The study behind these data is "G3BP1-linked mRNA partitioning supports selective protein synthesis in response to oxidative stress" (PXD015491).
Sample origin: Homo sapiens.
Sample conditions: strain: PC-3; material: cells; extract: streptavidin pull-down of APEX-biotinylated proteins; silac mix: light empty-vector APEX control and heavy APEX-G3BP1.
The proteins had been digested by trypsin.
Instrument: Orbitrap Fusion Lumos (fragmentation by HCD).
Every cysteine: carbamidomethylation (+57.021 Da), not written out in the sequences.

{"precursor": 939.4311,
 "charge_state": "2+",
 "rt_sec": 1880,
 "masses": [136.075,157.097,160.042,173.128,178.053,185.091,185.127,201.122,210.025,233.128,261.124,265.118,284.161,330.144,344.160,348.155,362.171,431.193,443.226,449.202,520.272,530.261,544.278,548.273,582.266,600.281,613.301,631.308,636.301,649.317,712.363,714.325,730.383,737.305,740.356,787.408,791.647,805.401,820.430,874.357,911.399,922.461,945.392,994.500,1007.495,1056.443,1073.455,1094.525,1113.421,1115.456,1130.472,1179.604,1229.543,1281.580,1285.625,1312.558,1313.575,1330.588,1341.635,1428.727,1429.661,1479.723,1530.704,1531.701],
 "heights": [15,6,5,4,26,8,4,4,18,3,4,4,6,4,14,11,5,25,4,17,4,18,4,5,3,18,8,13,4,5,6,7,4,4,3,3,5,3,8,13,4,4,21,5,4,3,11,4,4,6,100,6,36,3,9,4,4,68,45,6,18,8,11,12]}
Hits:
  SPYTVTVGQACNPSACR(+10) (prob. 0.99)
Modifications: a heavy SILAC label on R17; Precursor error: +2.2 ppm; Explained intensity: 70%; Cleavages seen: 12 of 16; From protein: Filamin-A (FLNA, P21333); Protein positions: 468-484; Organism: Homo sapiens; Observed mass: 1876.848 Da
Labelled peaks: imm(Y) 136.075, a(2) 157.097, TV-CO internal 173.128, b(2) 185.091, y(1) 185.127, TV internal 201.122, PY-CO internal 233.128, PY internal 261.124, YT internal 265.118, b(3)-H2O 330.144, PYT-H2O internal 344.160, b(3) 348.155, PYT internal 362.171, b(4)-H2O 431.193, b(4) 449.202, b(5)-H2O 530.261, b(5) 548.273, y(5)-H2O 582.266, y(5) 600.281, b(6)-H2O 631.308, b(6) 649.317, y(6) 714.325, b(7)-H2O 730.383, b(8)-H2O 787.408, b(8) 805.401, y(7) 874.357, y(8) 945.392, y(9) 1073.455, y(10) 1130.472, y(11) 1229.543, y(12)-NH3 1313.575, y(12) 1330.588, y(13) 1429.661, y(14) 1530.704, y(14) M+1 1531.701